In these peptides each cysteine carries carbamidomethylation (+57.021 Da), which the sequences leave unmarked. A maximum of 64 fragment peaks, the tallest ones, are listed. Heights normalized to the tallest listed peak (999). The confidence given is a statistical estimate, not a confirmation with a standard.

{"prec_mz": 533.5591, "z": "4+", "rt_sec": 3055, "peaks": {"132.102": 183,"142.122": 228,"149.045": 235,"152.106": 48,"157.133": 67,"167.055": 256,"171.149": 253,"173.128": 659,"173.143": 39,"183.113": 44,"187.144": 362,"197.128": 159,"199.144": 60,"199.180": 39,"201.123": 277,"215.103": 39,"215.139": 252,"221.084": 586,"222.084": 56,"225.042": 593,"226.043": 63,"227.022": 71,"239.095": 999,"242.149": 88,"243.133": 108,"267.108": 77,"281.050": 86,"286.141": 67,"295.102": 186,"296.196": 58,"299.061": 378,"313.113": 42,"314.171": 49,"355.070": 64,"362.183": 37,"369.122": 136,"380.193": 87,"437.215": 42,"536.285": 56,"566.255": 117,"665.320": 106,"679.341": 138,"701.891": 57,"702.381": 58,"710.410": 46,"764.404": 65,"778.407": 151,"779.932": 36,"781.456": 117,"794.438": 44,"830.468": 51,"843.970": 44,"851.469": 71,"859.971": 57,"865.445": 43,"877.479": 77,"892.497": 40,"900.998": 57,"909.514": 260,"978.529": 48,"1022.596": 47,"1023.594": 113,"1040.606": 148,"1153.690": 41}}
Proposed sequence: ITVVDALHEIPLKKGEGAQL
Posterior probability: 0.99
Monoisotopic mass: 2130.2049 Da
Precursor error: +1.1 ppm
Explained intensity: 28%
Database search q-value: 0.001
Protein: Insulin-like growth factor-binding protein 7 (Igfbp7, Q61581)
Location: 262-281
Taxon: Mus musculus
Precursor neutral mass: 2130.207 Da
Order taken from the database: I1-T2, D5-L7, H8-E9, P11-L12, K14-G17, A18-Q19
Fragment assignments:
132.102 y(1)
702.381 y(7)
830.468 y(8)
1040.606 y(10)
1153.690 y(11)
710.410 y(13)(2+)
859.971 y(16)(2+)
909.514 y(17)(2+)
215.139 b(2)
978.529 b(9)
900.998 b(17)(2+)
242.149 y(2)-18
243.133 y(2)-17
314.171 y(3)-17
1022.596 y(10)-18
1023.594 y(10)-17
701.891 y(13)-17(2+)
851.469 y(16)-17(2+)
197.128 b(2)-18
296.196 b(3)-18
892.497 b(17)-17(2+)
187.144 a(2)
286.141 int. VDA
362.183 int. LHE-18
380.193 int. LHE
437.215 int. DALH

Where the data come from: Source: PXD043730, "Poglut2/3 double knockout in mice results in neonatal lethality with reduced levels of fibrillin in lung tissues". Sample from Mus musculus. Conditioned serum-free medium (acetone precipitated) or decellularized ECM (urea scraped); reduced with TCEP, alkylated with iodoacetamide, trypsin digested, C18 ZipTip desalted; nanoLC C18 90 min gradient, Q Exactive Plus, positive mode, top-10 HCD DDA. The protease used was trypsin. Tandem mass spectra were obtained by HCD.